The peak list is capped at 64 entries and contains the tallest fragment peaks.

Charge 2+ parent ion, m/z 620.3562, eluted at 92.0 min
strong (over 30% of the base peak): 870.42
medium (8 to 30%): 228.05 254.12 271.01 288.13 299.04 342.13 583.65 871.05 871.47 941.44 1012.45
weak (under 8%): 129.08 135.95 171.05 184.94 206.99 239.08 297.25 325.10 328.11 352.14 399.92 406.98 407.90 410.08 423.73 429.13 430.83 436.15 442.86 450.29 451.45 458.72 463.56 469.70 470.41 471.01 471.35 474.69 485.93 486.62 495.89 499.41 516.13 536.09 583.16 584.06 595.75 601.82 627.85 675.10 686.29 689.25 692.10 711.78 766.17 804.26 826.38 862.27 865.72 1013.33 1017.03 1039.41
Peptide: AGVAAPSVALDIR
Match confidence: 50%
Other contenders: AGVAAPSVAIDIR (confidence 50%)
Measured neutral mass: 1238.698 Da
Fragment assignments under the best match:
129.08 b2
228.05 b3
271.01 a4 or y2-17
288.13 y2
299.04 b4
342.13 a5
352.14 b5-18
686.29 y6
870.42 y8
941.44 y9
1012.45 y10
1013.33 y10 isotope

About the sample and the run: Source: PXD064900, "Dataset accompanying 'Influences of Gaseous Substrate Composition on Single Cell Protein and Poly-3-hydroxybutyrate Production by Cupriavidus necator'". Sample from Cupriavidus necator H16. The sample: strain: H16 (ATCC 17699); material: cell pellet; medium: defined minimal medium DSM 55 modified. Proteins were digested with trypsin. Data were collected on Orbitrap Fusion Lumos. Low-resolution MS/MS; allow 0.5 m/z on fragment masses.